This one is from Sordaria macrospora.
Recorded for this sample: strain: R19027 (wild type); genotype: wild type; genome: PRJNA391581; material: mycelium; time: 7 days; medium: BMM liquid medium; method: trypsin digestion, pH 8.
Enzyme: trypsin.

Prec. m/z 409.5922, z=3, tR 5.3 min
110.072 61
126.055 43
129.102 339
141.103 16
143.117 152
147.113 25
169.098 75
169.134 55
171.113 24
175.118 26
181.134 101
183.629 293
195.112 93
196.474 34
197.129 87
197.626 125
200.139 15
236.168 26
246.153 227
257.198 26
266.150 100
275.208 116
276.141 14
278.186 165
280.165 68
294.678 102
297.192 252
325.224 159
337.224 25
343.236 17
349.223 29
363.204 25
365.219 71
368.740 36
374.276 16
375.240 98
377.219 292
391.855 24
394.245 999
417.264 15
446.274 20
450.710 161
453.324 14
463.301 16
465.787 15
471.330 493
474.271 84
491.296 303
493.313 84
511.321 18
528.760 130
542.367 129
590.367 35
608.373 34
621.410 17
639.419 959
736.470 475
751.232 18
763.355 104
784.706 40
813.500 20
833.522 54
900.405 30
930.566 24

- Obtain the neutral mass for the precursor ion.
  The expression (m/z − 1.00728) × 3 evaluates to 1225.755 Da.

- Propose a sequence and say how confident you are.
  1) KAPPPPPAPVKK (prob. 0.99)

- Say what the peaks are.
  {"y1 +K": 147.113, "y2 +K": 275.208, "y3 +V": 374.276, "y4 +P": 471.330, "y4++": 236.168, "y5 +A": 542.367, "y6 +P": 639.419, "y7 +P": 736.470, "y7++": 368.740, "y8 +P": 833.522, "y8++": 417.264, "b2 +KA": 200.139, "b3 +P": 297.192, "b4 +P": 394.245, "b4++": 197.626, "b5 +P": 491.296, "b5++": 246.153, "b6++ +P": 294.678, "y1-H2O": 129.102, "y2-H2O": 257.198, "b3-NH3": 280.165, "b4-NH3": 377.219, "b5-NH3": 474.271, "a5": 463.301, "int. AP-CO": 141.103, "int. AP": 169.098, "int. PV-CO": 169.134, "int. PP": 195.112, "int. PV": 197.129, "int. APP": 266.150, "int. PVK": 325.224, "int. APPP": 363.204, "int. PAPV": 365.219, "int. PAPVK": 493.313, "int. PPAPVK": 590.367}

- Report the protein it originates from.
  thioredoxin-dependent peroxiredoxin (SMACR_05546, A0A8S8ZXN1), residues 9 to 20.

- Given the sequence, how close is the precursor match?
  By calculation the m/z is 409.5922, which means an error of +0.1 ppm.

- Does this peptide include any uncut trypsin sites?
  It contains 2, located after K1 and K11.

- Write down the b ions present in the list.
  b2, b3, b4, b5 and b6.